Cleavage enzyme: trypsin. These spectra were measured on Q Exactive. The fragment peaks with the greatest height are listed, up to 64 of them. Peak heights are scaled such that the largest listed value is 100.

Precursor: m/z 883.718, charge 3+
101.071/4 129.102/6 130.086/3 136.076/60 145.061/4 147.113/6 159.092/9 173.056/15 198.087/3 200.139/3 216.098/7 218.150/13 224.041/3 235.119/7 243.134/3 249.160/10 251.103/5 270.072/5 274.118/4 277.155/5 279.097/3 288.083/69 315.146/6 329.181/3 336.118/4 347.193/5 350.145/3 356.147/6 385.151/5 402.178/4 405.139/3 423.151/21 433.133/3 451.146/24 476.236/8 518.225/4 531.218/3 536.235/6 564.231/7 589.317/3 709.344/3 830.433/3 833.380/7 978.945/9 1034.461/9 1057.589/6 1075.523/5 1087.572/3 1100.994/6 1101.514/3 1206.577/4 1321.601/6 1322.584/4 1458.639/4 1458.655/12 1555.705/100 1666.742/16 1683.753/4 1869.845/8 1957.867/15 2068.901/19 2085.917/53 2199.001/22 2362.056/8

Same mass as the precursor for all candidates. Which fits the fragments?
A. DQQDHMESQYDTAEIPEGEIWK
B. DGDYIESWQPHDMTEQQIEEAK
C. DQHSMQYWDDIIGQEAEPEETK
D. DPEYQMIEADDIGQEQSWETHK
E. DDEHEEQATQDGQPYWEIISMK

B fits best. b and y ions matched: 1 for A, 20 for B, 1 for C, 1 for D and 1 for E.

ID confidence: 0.99
Ions assigned:
101.07,Imm-Q
129.10,y1-H2O+
130.09,y1-NH3+
136.08,Imm-Y
145.06,a2+
147.11,y1+
159.09,Imm-W
173.06,b2+
200.14,y2-H2O+
218.15,y2+
235.12,internal PH
243.13,internal IE
249.16,internal YI-CO
251.10,internal DY-CO
270.07,b3-H2O+
274.12,internal SW
277.16,internal YI
279.10,internal DY
288.08,b3+
315.15,internal WQ
329.18,y3-H2O+
336.12,internal GDY
347.19,y3+
350.15,internal PHD
402.18,internal SWQ
423.15,a4+
433.13,b4-H2O+
451.15,b4+
476.24,y4+
531.22,internal ESWQ
536.24,a5+
564.23,b5+
589.32,y5+
833.38,y14-H2O++
978.95,y16++
1034.46,y17-H2O++
1075.52,y9+
1206.58,y10+
1321.60,y11+
1458.66,y12+
1555.71,y13+
1666.74,y14-NH3+
1683.75,y14+
1869.85,y15+
2068.90,y17-NH3+
2085.92,y17+
2199.00,y18+
2362.06,y19+